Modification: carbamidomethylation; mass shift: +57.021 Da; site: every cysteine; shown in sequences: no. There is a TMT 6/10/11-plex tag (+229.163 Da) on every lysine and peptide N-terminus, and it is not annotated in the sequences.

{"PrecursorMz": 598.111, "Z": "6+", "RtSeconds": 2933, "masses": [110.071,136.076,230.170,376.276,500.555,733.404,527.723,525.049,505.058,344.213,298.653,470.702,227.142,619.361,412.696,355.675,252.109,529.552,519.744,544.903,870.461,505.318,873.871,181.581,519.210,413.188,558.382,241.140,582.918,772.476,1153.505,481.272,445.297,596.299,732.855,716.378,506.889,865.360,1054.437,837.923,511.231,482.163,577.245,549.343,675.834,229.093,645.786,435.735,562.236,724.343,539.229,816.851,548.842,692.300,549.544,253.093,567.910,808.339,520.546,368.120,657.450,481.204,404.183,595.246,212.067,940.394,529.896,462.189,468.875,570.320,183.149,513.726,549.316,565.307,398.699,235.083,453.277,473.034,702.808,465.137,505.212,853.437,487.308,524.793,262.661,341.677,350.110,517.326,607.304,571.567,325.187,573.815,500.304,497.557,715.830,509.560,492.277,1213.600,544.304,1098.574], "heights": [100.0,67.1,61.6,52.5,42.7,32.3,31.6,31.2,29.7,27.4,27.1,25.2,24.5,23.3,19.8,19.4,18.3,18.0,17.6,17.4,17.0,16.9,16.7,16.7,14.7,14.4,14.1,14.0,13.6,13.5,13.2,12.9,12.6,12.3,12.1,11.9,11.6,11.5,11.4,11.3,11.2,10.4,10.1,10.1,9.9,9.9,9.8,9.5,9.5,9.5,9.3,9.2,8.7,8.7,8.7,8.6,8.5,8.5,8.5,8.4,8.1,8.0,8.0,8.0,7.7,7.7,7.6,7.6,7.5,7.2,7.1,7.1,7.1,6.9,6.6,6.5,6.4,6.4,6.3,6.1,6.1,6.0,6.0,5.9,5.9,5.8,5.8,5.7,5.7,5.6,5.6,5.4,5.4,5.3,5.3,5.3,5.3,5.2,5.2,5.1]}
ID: NHDNDDNVHNNNNYPINHDDLHNNEK
ID confidence: 99%
Calculated mass: 3582.6263 Da
Share of listed intensity explained: 65%
Bond coverage: 24 of 25
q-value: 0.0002
Taxon: Plasmodium falciparum
Measured neutral mass: 3582.622 Da
Interpreted peaks: 110.071 Imm-H, 136.076 Imm-Y, 229.093 int. NN, 230.170 whole tag, 241.140 b2^2, 252.109 int. HN, 253.093 int. HD, 298.653 b3^2, 325.187 int. PIN, 344.213 b1, 355.675 b4^2, 368.120 int. HDD, 376.276 y1, 404.183 b5-H2O^2, 413.188 b5^2, 435.735 y5^2, 453.277 a2, 462.189 b6-NH3^2, 468.875 b10^3, 470.702 b6^2, 481.204 int. HDDL, 481.272 b2, 482.163 int. HDND, 487.308 y2-H2O, 492.277 y6^2, 505.318 y2, 506.889 b11^3, 519.210 b7-NH3^2, 527.723 b7^2, 544.903 b12^3, 582.918 b13^3, 596.299 b3, 607.304 y8^2, 619.361 y3, 645.786 b9^2, 675.834 y9^2, 692.300 int. PINHDD, 702.808 b10^2, 716.378 y4-NH3, 724.343 y10-NH3^2, 732.855 y10^2, 733.404 y4, 808.339 b5-NH3, 816.851 b12^2, 837.923 y12^2, 853.437 y5-NH3, 865.360 b13-NH3^2, 870.461 y5, 873.871 b13^2, 940.394 b6, 1054.437 b7, 1098.574 y7, 1153.505 b8, 1213.600 y8

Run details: Organism: Plasmodium falciparum 3D7. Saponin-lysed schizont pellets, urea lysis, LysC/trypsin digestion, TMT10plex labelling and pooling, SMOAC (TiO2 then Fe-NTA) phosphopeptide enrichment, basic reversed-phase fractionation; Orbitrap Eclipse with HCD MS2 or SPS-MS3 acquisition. The sample: strain: 3D7 DiCre PP7-HA:loxP; material: schizonts (saponin-lysed parasite pellet); medium: RPMI 1640 with Albumax II in human erythrocytes; extract: SMOAC phosphopeptide enrichment, basic reversed-phase fractionation; tmt channels: vehicle (DMSO) vs rapamycin-induced PP7 disruption, 5 each; fraction: fraction 4. Enzyme: trypsin. MS instrument: Orbitrap Eclipse | fragmentation: HCD.